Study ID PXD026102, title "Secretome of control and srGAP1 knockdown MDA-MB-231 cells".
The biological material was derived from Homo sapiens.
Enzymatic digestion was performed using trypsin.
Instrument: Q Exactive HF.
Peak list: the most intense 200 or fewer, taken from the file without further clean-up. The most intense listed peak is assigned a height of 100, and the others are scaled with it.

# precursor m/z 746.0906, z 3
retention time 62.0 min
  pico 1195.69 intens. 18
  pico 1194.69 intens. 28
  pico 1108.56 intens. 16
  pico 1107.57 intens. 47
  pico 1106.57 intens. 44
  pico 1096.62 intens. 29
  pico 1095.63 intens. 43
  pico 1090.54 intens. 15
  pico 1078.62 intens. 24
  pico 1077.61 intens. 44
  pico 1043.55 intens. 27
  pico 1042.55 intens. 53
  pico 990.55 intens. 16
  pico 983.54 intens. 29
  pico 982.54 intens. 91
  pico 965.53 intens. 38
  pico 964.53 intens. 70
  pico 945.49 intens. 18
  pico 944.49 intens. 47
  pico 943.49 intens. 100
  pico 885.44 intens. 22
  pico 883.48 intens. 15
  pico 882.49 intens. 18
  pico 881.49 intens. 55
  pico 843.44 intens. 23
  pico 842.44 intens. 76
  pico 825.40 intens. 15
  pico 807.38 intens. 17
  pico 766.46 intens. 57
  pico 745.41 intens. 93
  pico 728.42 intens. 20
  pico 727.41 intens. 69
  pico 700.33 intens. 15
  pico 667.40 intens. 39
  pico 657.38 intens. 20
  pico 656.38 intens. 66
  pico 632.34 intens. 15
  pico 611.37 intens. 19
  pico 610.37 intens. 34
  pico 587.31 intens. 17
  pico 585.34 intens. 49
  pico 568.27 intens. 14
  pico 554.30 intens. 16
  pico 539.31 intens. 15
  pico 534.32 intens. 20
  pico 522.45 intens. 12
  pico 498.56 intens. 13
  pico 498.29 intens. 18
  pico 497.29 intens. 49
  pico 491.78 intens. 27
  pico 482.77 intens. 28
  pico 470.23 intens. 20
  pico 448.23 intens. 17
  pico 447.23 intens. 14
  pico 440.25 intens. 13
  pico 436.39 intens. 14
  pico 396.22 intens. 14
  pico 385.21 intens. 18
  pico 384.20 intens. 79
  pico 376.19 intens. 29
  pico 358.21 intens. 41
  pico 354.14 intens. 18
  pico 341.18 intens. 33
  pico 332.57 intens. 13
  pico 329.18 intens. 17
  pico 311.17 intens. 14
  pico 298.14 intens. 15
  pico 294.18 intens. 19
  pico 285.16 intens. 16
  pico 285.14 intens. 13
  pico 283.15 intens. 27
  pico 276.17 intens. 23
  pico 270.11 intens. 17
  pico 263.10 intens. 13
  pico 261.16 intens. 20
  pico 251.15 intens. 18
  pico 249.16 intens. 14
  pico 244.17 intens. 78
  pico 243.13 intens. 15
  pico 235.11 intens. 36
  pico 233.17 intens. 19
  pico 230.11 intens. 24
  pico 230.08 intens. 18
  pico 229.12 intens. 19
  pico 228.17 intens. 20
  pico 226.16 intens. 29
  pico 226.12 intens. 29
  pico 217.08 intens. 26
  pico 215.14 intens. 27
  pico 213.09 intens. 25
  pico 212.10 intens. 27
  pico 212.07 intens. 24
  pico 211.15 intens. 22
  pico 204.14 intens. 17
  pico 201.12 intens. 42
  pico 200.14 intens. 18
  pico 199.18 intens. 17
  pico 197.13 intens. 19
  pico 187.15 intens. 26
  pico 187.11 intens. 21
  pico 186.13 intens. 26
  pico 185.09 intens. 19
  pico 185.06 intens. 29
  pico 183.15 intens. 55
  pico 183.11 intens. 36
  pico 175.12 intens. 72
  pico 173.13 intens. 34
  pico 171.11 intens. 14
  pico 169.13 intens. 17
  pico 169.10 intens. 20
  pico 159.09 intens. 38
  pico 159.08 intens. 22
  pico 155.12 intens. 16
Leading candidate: VFHLLGVDTLVVTN(deam)AAGGLNPK
Reliability: confident, 99%
Mods: deamidation on N14
Precursor error: +10.6 ppm
Explained intensity: 58%
Protein match: Purine nucleoside phosphorylase (PNP, P00491)
Protein positions: 102-123
Species: Homo sapiens
Order taken from the database: V1-H3, P21-K22
Peak identities: 171.11 int. LG | 173.13 int. VT-28 | 183.11 int. VT-18 | 187.15 int. TL-28 | 197.13 int. TL-18 | 201.12 int. VT | 212.10 int. NP | 215.14 int. TL | 217.08 int. DT | 226.16 y2-18 | 244.17 y2 | 251.15 int. HL | 285.14 int. FH | 285.16 int. GLN | 341.18 y3-17 | 358.21 y3 | 384.20 b3 | 385.21 int. LGVD | 482.77 b9-18^2 | 491.78 b9^2 | 497.29 b4 | 498.29 b4 iso1 | 539.31 b10-18^2 | 585.34 y6 | 610.37 b5 | 611.37 b5 iso1 | 656.38 y7 | 657.38 y7 iso1 | 667.40 b6 | 727.41 y8 | 766.46 b7 | 842.44 y9 | 843.44 y9 iso1 | 881.49 b8 | 882.49 b8 iso1 | 883.48 b18^2 | 943.49 y10 | 944.49 y10 iso1 | 945.49 y10 iso2 | 964.53 b9-18 | 965.53 b9-18 iso1 | 982.54 b9 | 983.54 b9 iso1 | 1042.55 y11 | 1043.55 y11 iso1 | 1077.61 b10-18 | 1078.62 b10-18 iso1 | 1095.63 b10 | 1096.62 b10 iso1 | 1194.69 b11 | 1195.69 b11 iso1